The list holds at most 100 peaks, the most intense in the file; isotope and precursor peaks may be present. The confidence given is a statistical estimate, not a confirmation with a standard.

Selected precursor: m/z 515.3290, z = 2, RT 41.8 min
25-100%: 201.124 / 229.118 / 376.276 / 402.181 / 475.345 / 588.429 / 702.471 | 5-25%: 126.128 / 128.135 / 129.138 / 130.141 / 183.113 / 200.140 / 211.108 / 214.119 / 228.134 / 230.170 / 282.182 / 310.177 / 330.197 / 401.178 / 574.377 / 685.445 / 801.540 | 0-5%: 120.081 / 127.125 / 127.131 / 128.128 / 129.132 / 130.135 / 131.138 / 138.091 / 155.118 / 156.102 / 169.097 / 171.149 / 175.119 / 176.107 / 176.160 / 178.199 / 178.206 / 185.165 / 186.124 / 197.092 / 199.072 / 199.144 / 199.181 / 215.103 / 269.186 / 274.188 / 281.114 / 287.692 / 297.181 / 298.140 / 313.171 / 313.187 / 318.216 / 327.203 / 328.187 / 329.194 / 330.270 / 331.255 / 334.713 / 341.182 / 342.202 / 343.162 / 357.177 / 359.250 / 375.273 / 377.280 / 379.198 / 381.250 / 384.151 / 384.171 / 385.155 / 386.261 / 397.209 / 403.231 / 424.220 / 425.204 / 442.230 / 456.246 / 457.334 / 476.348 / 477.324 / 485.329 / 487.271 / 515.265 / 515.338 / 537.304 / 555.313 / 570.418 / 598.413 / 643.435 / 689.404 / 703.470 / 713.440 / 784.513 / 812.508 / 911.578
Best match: EVVNIVK(tmt) (confidence 98%)
Modifications: a TMT 6/10/11-plex tag on K7; Elemental formula: C44[13C]4H85N10[15N]O13; Calculated monoisotopic mass: 1028.6433 Da; Mass error: +0.2 ppm; Explained intensity: 72%; Bonds covered: 5 of 6; From protein: von Willebrand factor A domain-containing protein 8 (Vwa8, Q8CC88); Taxon: Mus musculus; Observed mass: 1028.643 Da; Order not shown by the fragments: E1-V2
Ions assigned: {"475.345": "y2", "376.276": "y1", "201.124": "a2", "702.471": "y4", "588.429": "y3", "229.118": "b2", "214.119": "int VN", "129.138": "tag reporter", "230.170": "tag ion", "801.540": "y5", "130.141": "tag reporter", "128.135": "tag reporter", "200.140": "int NI-28", "126.128": "tag reporter", "211.108": "b2-18", "310.177": "b3-18", "685.445": "y4-17", "228.134": "int NI", "127.131": "tag reporter", "327.203": "int VNI", "328.187": "b3", "130.135": "tag reporter", "131.138": "tag reporter", "442.230": "b4", "784.513": "y5-17", "128.128": "tag reporter", "186.124": "int VN-28", "537.304": "b5-18", "359.250": "y1-17", "313.187": "int VVN", "424.220": "b4-18", "476.348": "y2+i", "171.149": "int VV-28", "555.313": "b5", "129.132": "tag reporter", "425.204": "b4-17", "199.144": "int VV", "457.334": "y2-18", "570.418": "y3-18", "377.280": "y1+i", "703.470": "y4+i", "127.125": "tag reporter"}

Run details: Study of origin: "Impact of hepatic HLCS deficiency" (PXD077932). Biological source: Mus musculus. Recorded for this sample: run type: fraction series; material: liver; genotype: Hlcs floxed; time: 24 h fasted; tmt mix: eGFP-injected control and iCre-injected Hlcs liver knockout; fraction: 19. Proteins were digested with trypsin. Fragmentation by HCD; spectra measured on Orbitrap Fusion Lumos.